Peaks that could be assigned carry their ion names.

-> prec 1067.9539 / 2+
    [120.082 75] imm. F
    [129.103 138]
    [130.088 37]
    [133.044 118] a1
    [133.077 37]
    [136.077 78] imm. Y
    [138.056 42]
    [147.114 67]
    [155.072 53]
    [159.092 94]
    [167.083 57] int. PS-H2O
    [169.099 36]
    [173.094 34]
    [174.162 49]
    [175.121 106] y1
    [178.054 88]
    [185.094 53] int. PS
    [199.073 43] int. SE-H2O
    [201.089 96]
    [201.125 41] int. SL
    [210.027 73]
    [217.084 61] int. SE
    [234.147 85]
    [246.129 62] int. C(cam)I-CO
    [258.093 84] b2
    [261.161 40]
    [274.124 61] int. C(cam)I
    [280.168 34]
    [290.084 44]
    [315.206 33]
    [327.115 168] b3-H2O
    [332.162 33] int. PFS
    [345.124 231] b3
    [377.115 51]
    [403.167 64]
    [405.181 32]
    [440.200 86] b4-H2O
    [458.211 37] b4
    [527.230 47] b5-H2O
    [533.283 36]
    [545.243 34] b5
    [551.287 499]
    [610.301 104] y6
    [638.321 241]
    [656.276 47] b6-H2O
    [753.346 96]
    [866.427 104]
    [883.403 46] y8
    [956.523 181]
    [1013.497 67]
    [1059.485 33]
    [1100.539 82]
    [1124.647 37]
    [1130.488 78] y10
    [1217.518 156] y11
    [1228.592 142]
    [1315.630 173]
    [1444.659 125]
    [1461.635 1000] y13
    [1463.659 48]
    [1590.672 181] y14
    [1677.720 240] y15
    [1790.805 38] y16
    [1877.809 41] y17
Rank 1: C(cam)PSLSEPFSSC(cam)C(cam)IGSAGYR (secure)
Molecular formula: C88H135N25O31S3 | Calculated monoisotopic mass: 2133.8918 Da | Bonds covered: 10 of 18 | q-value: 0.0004 | Species: Homo sapiens | Observed mass: 2133.893 Da | Residues whose order the peaks leave open: C1-P2, P7-F8, S10-C11, C12-I13, G14-Y18

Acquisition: The sample was obtained from Homo sapiens. Conditions of this sample: strain: Jurkat clone E6-1; material: cells; medium: RPMI-1640 with 10% FBS. Digest: trypsin. The peptides were measured on Q Exactive. Where isotope peaks gave a fragment's charge, it was converted to its singly charged m/z.